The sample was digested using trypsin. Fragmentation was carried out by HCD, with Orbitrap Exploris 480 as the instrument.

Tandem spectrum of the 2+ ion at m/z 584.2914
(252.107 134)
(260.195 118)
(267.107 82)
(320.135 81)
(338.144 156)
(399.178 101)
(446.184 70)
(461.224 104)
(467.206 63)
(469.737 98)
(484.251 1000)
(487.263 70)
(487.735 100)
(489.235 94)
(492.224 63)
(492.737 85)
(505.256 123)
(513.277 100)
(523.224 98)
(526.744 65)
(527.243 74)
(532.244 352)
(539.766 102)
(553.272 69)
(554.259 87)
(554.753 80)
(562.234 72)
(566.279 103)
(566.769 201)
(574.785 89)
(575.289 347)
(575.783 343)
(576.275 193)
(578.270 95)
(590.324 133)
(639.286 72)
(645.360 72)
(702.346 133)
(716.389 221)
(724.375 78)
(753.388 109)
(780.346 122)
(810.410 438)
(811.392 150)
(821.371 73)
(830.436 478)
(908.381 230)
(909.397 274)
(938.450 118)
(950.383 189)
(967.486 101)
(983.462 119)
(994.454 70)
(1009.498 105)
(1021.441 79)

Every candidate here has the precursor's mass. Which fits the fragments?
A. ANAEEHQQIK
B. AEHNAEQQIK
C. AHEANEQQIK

AEHNAEQQIK, choice B.

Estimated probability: 0.99
Peak annotations:
252.107  internal HN
260.195  y2
267.107  internal EH
320.135  b3-H2O
338.144  b3
446.184  b8-NH3++
484.251  y8++
523.224  b5
539.766  y9-H2O++
575.289  precursor-H2O++
645.360  y5
716.389  y6
830.436  y7
908.381  b8
967.486  y8